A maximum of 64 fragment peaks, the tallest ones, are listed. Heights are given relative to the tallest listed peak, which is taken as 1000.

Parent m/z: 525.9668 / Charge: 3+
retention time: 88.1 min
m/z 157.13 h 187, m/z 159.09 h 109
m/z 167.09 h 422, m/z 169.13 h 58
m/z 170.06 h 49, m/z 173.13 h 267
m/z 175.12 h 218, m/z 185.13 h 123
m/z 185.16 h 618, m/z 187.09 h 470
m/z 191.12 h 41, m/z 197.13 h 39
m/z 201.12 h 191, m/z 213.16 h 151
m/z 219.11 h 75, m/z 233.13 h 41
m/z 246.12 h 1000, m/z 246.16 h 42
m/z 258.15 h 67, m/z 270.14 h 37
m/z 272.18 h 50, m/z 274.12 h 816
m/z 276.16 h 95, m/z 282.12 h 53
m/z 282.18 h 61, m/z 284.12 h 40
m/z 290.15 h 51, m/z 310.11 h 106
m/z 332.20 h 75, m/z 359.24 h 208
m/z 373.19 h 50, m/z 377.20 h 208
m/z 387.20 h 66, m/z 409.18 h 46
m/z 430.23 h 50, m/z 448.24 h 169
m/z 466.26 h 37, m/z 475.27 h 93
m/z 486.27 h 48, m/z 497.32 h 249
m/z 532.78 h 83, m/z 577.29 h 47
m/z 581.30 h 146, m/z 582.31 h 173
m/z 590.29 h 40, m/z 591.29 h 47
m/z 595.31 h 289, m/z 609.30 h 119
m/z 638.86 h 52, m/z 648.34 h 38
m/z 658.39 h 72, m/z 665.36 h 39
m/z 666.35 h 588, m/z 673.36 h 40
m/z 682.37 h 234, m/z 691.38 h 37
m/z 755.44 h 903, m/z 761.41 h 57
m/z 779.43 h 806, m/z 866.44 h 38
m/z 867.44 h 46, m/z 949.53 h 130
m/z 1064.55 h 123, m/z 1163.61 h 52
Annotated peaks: y1 175.12 | y3 359.24 | y6 658.39 | y7 755.44 | y8 949.53 | y8++ 475.27 | y9 1064.55 | y9++ 532.78 | y10 1163.61 | y10++ 582.31 | y11++ 638.86 | y12++ 682.37 | b2 213.16 | y8-H2O++ 466.26 | y12-H2O++ 673.36 | b3-H2O 282.18 | b9-H2O++ 486.27 | a2 185.16 | int VDH[Carbamidomethyl] 409.18
Match: VLSIVDH[Carbamidomethyl]PALDAIR (90%)
Mods: carbamidomethylation on H7
Elemental formula: C70H118N20O21
Share of listed intensity explained: 30%
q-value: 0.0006
Source protein: ABC transporter, periplasmic substrate-binding protein (Rmet_1211, Q1LP29)
Protein positions: 33-46
Precursor neutral mass: 1574.879 Da
Stretches of unproven order: V1-L2, A9-D11, A12-I13

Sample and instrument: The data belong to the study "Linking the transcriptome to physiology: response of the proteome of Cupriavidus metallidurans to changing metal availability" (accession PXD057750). The sample was taken from Cupriavidus metallidurans CH34. The sample: medium: Tris-buffered mineral salt medium with sodium gluconate. Cleavage enzyme: trypsin. How were the spectra acquired? On Orbitrap Exploris 480, using HCD.